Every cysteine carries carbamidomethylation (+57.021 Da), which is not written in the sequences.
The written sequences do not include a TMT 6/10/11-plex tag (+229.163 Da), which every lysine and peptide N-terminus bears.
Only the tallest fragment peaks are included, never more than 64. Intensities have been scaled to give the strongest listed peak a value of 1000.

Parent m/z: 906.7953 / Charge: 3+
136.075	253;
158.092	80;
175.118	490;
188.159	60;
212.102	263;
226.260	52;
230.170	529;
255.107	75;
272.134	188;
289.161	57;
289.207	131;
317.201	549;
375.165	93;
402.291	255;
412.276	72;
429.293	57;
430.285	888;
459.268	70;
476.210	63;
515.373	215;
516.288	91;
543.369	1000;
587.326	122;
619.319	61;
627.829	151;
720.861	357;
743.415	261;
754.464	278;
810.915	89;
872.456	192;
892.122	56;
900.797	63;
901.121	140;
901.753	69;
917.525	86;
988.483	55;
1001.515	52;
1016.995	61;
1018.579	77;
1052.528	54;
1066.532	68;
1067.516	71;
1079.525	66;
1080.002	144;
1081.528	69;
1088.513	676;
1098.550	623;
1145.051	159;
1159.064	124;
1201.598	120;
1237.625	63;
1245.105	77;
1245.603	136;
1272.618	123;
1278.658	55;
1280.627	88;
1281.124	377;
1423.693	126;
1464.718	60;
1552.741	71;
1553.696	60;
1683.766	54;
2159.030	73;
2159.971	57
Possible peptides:
- SLLPNYTMEGERPEEGVAGGLNR, 99%
Mass error: -0.2 ppm; Share of listed intensity explained: 86%; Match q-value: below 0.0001; Species: Homo sapiens
Ions assigned:
136.075	253 (Imm-Y);
158.092	80 (y1-NH3+);
175.118	490 (y1+);
188.159	60 (?);
212.102	263 (internal PN);
226.260	52 (?);
230.170	529 (whole tag);
255.107	75 (?);
272.134	188 (y2-NH3+);
289.161	57 (y2+);
289.207	131 (a1+);
317.201	549 (b1+);
375.165	93 (internal PNY);
402.291	255 (a2+);
412.276	72 (b2-H2O+);
429.293	57 (?);
430.285	888 (b2+);
459.268	70 (y4+);
476.210	63 (internal PNYT);
515.373	215 (a3+);
516.288	91 (y5+);
543.369	1000 (b3+);
587.326	122 (y6+);
619.319	61 (y12-NH3++);
627.829	151 (y12++);
720.861	357 (y14++);
743.415	261 (y8+);
754.464	278 (b5+);
810.915	89 (b12++);
872.456	192 (y9+);
892.122	56 (?);
900.797	63 (precursor-H2O+++);
901.121	140 (precursor-NH3+++);
901.753	69 (?);
917.525	86 (b6+);
988.483	55 (b15++);
1001.515	52 (?);
1016.995	61 (b16++);
1018.579	77 (b7+);
1052.528	54 (?);
1066.532	68 (b17++);
1067.516	71 (?);
1079.525	66 (?);
1080.002	144 (y20-NH3++);
1081.528	69 (y11-NH3+);
1088.513	676 (y20++);
1098.550	623 (y11+);
1145.051	159 (y21++);
1159.064	124 (b20++);
1201.598	120 (y22++);
1237.625	63 (y12-NH3+);
1245.105	77 (?);
1245.603	136 (?);
1272.618	123 (?);
1278.658	55 (b9+);
1280.627	88 (?);
1281.124	377 (?);
1423.693	126 (y14-NH3+);
1464.718	60 (b11+);
1552.741	71 (y15-NH3+);
1553.696	60 (?);
1683.766	54 (y16-NH3+);
2159.030	73 (?);
2159.971	57 (?)

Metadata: Source organism: Homo sapiens. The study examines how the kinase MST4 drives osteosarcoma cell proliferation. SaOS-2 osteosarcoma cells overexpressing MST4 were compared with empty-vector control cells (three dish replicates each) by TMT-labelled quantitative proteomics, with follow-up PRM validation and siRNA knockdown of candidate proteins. Recorded for this sample: strain: SaOS-2; material: osteosarcoma cells; tmt mix: MST4 overexpression and empty vector control, three replicates each. The protease used was trypsin. MS/MS on Orbitrap Fusion, fragmentation by HCD.